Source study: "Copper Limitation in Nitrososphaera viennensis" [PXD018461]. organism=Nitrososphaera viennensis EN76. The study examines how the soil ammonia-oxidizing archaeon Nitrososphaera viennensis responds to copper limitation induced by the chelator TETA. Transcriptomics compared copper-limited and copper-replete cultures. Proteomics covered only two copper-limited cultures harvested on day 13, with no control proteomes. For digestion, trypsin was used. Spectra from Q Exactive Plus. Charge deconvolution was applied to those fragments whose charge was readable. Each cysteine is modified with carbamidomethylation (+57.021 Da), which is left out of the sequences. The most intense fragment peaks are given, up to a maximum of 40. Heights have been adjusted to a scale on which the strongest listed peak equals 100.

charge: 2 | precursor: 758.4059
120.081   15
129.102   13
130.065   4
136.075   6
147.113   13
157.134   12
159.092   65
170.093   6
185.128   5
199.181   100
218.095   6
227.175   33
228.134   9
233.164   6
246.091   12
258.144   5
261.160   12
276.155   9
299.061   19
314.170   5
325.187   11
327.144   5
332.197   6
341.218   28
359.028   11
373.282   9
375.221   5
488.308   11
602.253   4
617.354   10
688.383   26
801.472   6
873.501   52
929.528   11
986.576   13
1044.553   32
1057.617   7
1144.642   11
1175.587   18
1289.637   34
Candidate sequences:
* LINMDQIAELVEK - 0.99
Mods: none
Chemical formula: C66H114N16O22S
Mass error: -2.8 ppm
Explained intensity: 61%
Bond coverage: 11 of 12
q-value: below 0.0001
Protein match: Glutamyl-tRNA reductase (hemA, A0A060HKZ1)
Location: 305-317
Protein's organism: Nitrososphaera viennensis
Observed mass: 1514.797 Da
Stretches of unproven order: none
Assignments: 199.181 (a2), 1289.637 (y11), 227.175 (b2), 1044.553 (y9), 341.218 (b3), 688.383 (y6), 1175.587 (y10), 147.113 (y1), 129.102 (y1-H2O), 157.134 (int(IA-CO)), 246.091 (int(NM)), 488.308 (y4), 929.528 (y8), 617.354 (y5), 228.134 (int(IN)), 276.155 (y2), 218.095 (int(NM-CO)), 801.472 (y7), 314.170 (int(IAE)), 258.144 (y2-H2O), 185.128 (int(IA)), 375.221 (y3)